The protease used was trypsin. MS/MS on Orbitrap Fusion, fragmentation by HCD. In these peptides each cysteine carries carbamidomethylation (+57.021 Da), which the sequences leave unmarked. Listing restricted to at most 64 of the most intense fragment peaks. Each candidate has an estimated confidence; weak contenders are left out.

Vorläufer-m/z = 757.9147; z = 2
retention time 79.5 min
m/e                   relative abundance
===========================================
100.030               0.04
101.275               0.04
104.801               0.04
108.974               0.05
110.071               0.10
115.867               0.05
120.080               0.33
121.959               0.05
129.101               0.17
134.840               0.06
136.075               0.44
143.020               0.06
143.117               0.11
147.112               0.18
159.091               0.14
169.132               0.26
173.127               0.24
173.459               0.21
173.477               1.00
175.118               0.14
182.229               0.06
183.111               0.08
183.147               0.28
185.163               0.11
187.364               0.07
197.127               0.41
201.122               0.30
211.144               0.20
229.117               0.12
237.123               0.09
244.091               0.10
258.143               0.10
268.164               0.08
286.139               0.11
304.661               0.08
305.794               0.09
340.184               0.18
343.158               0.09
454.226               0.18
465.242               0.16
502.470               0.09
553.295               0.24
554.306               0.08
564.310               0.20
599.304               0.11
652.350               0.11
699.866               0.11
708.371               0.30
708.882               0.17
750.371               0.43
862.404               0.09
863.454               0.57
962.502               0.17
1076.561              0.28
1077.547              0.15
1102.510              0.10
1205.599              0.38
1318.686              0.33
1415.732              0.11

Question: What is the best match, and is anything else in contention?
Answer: VPIENVIGEVGGGFK (near certain, 99%)

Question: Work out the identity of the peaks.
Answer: 863.454 = y9+ | 750.371 = y8+ | 197.127 = b2+ | 1205.599 = y12+ | 1318.686 = y13+ | 120.080 = F immonium | 201.122 = internal-EV-CO | 708.371 = y14++ | 183.147 = internal-PI-CO | 1076.561 = y11+ | 169.132 = a2+ | 553.295 = b5+ | 564.310 = y6+ | 211.144 = internal-PI | 147.112 = y1+ | 340.184 = internal-PIE | 454.226 = internal-PIEN | 129.101 = y1-H2O+ | 465.242 = y5+ | 229.117 = internal-EV | 1415.732 = y14+ | 286.139 = internal-GEV | 699.866 = y14-NH3++ | 244.091 = internal-EN | 343.158 = internal-ENV

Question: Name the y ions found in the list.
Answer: y1, y5, y6, y8, y9, y11, y12, y13 and y14.